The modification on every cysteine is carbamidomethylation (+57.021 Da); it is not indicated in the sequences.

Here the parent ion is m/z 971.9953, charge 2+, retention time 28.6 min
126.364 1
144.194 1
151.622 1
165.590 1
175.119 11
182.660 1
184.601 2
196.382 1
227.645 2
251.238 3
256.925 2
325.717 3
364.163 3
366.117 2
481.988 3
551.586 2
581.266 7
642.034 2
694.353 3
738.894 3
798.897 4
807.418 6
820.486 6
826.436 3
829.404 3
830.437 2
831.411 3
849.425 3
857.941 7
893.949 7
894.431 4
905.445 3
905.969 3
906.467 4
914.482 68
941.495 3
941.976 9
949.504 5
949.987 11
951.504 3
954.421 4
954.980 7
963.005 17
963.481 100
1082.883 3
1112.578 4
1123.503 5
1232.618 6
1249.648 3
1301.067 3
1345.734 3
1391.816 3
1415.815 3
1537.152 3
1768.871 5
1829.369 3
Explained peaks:
175.119: y1
820.486: y6
949.504: y7
1112.578: y8
1249.648: y9
738.894: y11^2
807.418: y12^2
857.941: y13^2
914.482: y14^2
581.266: b5
694.353: b6
831.411: b7
1123.503: b9
1768.871: b14
1232.618: y9-NH3
798.897: y12-NH3^2
849.425: y13-NH3^2
905.969: y14-NH3^2
963.005: parent-H2O^2
963.481: parent-NH3^2
906.467: y14-NH3^2 M+1
ID: DITHNIHYENYRVIR
Confidence in the match: 0.99
Modified residues: none; Chemical formula: C86H131N27O25; Matched intensity: 71%; Observed mass: 1941.976 Da

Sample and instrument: Fragmentation method: HCD. These are synthetic peptides, not a digest.